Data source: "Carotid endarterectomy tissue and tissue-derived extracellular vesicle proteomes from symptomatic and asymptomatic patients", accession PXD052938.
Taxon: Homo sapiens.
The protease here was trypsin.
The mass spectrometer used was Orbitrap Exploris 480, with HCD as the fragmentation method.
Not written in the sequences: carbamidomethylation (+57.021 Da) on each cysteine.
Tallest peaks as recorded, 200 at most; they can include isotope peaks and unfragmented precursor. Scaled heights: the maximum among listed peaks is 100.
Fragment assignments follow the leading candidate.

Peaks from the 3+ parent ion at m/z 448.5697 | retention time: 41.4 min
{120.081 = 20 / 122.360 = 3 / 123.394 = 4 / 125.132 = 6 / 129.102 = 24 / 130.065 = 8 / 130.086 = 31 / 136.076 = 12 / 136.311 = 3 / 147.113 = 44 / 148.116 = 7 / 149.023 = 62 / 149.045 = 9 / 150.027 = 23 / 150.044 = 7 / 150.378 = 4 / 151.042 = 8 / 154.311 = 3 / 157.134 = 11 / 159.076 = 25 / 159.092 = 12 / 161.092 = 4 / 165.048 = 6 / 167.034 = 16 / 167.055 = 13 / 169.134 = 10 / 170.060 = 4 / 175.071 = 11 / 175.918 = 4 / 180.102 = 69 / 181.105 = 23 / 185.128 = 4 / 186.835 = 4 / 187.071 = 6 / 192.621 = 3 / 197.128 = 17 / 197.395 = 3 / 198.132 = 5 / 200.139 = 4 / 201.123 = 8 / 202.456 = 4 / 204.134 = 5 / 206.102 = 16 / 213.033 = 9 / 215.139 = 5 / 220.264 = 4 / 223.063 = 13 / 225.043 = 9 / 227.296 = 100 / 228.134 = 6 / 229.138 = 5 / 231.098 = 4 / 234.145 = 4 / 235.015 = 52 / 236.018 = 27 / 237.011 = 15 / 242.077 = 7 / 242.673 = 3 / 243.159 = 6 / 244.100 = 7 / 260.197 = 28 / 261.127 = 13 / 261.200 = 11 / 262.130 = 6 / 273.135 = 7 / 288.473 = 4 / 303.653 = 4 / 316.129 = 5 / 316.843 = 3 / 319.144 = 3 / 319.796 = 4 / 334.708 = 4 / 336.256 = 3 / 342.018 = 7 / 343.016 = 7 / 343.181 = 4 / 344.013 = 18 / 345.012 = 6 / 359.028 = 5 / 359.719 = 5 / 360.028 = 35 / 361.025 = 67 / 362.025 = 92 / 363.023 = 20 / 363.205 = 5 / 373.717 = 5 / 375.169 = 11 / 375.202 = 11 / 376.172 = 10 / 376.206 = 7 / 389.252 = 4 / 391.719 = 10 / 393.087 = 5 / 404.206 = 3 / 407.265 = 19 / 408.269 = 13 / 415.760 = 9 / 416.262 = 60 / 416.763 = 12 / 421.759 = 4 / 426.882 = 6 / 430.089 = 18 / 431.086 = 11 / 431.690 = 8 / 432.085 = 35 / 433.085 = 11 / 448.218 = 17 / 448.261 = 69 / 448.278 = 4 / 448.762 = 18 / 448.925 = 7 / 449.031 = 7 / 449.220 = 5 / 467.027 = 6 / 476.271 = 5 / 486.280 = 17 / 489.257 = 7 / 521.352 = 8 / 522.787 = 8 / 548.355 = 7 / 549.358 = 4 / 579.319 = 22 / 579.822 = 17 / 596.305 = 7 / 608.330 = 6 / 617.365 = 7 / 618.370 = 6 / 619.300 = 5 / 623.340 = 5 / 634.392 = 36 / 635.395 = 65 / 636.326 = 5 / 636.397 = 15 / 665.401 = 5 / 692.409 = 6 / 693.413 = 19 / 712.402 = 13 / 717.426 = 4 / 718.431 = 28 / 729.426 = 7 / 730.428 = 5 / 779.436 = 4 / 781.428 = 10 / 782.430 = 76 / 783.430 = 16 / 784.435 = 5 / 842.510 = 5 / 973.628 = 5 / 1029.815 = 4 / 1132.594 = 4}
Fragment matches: y1 +K 147.113 | y2 +I 260.197 | y4 +ES 476.271 | y6 +PR 729.426 | y7 +I 842.510 | y7²⁺ 421.759 | y8²⁺ +E 486.280 | y9²⁺ +W 579.319 | b2 +DA 187.071 | y1-H2O 129.102 | y1-NH3 130.086 | y6-NH3 712.402 | a2 159.076 | immonium W 159.092 | y1 13C 148.116 | y2 13C 261.200 | y9²⁺ 13C 579.822 | y6 13C 730.428
Possible sequences:
1) DAWEIPRESIK, 0.60
2) DAWEIPRESLK, 0.30
Neutral mass: 1342.687 Da
Further peaks fit a co-eluting peptide: LM[Oxidation]NIFLK [z=2] - b2 261.127 | b3 375.169 | y3 407.265 | y5 634.392 | y6 781.428